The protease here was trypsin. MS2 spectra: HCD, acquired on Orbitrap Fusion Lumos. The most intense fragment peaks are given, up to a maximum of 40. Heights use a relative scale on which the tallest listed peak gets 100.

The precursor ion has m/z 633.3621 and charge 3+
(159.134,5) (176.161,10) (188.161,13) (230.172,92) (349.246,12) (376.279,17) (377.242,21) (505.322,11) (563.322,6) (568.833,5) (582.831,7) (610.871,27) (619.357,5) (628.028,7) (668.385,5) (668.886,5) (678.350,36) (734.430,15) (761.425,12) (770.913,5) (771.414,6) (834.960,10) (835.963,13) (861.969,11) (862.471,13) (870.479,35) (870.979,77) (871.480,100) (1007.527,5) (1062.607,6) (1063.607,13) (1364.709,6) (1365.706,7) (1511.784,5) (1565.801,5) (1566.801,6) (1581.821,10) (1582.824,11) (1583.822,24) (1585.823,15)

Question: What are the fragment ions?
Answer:
376.279,y1 +K(+229.16)
505.322,y2 +E
734.430,y4 +TQ
610.871,y6^2+ +K(+229.16)E
668.385,y7^2+ +D
761.425,y8^2+ +W
377.242,b1 +(+229.16)-F
563.322,b2 +W
678.350,b3 +D
582.831,b5^2+ +K(+229.16)E
349.246,a1
230.172,intact tag
668.886,y7^2+ isotope

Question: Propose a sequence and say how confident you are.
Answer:
* (+229.16)-FWDK(+229.16)ETQEK(+229.16) 99%

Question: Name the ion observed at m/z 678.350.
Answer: m/z 678.350: b3, the first 3 residues (FWD), charge 1+.

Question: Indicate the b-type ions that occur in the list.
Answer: b1, b2, b3 and b5.

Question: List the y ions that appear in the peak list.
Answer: y1, y2, y4, y6, y7 and y8.

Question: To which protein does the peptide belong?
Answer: Phosphoribosylaminoimidazole-succinocarboxamide synthase (purC, B8FP01), residues 200 to 208.